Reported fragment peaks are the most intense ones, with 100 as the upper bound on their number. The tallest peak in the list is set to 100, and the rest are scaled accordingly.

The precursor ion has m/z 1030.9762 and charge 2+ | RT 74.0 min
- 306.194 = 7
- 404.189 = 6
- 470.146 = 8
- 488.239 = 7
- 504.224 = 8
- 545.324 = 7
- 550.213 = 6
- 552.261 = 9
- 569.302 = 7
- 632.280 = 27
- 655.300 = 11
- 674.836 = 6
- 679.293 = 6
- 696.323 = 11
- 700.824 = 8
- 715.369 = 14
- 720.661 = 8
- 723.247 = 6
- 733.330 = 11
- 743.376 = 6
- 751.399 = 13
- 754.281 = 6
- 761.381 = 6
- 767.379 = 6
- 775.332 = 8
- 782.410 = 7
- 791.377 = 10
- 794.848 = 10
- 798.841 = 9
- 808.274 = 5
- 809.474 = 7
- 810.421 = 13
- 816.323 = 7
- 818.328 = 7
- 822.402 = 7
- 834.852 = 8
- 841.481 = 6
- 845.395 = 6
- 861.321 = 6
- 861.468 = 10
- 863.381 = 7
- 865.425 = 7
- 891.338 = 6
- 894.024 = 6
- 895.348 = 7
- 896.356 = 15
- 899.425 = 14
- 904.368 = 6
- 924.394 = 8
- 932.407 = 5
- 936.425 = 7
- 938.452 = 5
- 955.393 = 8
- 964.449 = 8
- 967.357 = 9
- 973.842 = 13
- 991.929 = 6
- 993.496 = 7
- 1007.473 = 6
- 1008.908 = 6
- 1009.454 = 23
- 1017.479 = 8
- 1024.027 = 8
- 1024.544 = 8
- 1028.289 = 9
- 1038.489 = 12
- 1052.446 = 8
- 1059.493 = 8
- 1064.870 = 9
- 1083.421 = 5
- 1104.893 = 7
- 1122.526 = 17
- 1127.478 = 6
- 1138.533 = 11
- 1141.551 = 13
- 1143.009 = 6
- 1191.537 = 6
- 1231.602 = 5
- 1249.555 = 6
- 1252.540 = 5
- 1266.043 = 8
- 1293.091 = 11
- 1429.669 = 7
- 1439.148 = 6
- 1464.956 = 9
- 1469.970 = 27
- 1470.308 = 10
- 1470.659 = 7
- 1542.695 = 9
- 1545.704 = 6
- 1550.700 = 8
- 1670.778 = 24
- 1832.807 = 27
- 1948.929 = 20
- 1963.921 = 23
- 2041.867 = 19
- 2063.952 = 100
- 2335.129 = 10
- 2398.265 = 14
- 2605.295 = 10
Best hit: LQNDPQLEAEYQQLQED - 85% / something else - 15%
PTMs: none
Monoisotopic mass: 2059.9334 Da
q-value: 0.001
Protein's organism: Homo sapiens
Observed mass: 2059.938 Da
Order not shown by the fragments: L1-Q6, Y11-Q12, Q15-D17
Marked peaks:
504.224: y4
632.280: y5 +Q
1052.446: y8 +EYQ
1252.540: y10 +EA
696.323: b6
938.452: b8 +LE
1138.533: b10 +AE
1429.669: b12 +YQ
1670.778: b14 +QL
679.293: b6-NH3

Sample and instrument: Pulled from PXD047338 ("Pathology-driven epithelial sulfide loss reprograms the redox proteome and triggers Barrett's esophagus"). This sample is of Homo sapiens origin. Sample conditions: material: esophageal biopsy. The sample was digested using trypsin. Run on timsTOF Pro 2.